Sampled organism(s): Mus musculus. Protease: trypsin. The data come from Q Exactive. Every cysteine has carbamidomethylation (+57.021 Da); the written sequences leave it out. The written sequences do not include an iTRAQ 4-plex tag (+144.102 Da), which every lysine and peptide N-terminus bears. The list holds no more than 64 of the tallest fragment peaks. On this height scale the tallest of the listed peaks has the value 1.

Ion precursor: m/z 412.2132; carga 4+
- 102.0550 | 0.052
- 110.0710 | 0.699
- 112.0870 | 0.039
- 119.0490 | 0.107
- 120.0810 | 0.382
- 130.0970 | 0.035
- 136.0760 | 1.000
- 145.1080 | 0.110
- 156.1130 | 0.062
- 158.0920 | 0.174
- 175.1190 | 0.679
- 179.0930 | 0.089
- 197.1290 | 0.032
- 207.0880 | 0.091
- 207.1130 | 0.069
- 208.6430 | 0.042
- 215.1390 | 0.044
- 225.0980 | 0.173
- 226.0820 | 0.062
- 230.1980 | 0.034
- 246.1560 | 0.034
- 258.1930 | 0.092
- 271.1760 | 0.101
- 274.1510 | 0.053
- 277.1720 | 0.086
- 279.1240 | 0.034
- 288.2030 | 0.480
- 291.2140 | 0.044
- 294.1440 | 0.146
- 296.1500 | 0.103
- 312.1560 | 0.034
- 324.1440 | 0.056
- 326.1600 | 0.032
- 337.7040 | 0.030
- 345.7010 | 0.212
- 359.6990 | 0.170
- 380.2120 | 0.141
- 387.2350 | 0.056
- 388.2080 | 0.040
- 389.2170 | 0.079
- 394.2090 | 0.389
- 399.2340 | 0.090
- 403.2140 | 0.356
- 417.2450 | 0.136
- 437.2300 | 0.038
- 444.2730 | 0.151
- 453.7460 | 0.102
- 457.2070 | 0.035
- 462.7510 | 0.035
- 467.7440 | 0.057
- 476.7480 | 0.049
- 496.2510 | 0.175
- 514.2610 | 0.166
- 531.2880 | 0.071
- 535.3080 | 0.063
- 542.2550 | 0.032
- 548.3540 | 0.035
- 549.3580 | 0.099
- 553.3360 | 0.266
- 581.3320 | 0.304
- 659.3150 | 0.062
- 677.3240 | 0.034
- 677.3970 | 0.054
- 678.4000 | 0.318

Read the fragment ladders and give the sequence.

At charge 4+, a precursor m/z of 412.2132 gives a neutral mass of 1644.824 Da.

y series, read from the C-terminus, starting from water plus a proton (19.018):
y1 175.1190: +156.1012 = R
y2 288.2030: +113.0840 = L/I
y3 417.2450: +129.0420 = E
y4 531.2880: +114.0430 = N
MH+ exceeds the last y ion by 1114.54, corresponding to an unresolved gap

The b ladder begins at 1.007 (a proton) and is read from the N-terminus:
b1 258.1930: +257.1857 = L/I with the terminal +144.10
b2 444.2730: +186.0800 = W
b3 581.3320: +137.0590 = H

b 581.3320 plus y 531.2880 differs from the neutral mass plus two protons by 534.22 = an unresolved gap

Putting the steps together: LWH<534.22>NELR. This is not a full sequence. L = Leu or Ile.

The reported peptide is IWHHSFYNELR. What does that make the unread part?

Gap 534.22 -> HSFY (534.223)
Peptide mass: 1644.828 Da (calculated).

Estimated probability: 99%
Fragment assignments: [(102.0550, "imm(E)"), (110.0710, "imm(H)"), (112.0870, "imm(R-NH3)"), (120.0810, "imm(F)"), (136.0760, "imm(Y)"), (145.1080, "cleaved tag"), (158.0920, "y1-NH3"), (175.1190, "y1"), (207.0880, "internal HS-H2O"), (225.0980, "internal HS"), (230.1980, "a1"), (258.1930, "b1"), (271.1760, "y2-NH3"), (288.2030, "y2"), (296.1500, "internal WH-CO"), (324.1440, "internal WH"), (359.6990, "b4(2+)"), (394.2090, "b5-H2O(2+)"), (399.2340, "y3-H2O"), (403.2140, "b5(2+)"), (417.2450, "y3"), (444.2730, "b2"), (467.7440, "b6-H2O(2+)"), (476.7480, "b6(2+)"), (514.2610, "y4-NH3"), (531.2880, "y4"), (553.3360, "a3"), (581.3320, "b3"), (677.3240, "y5-NH3")]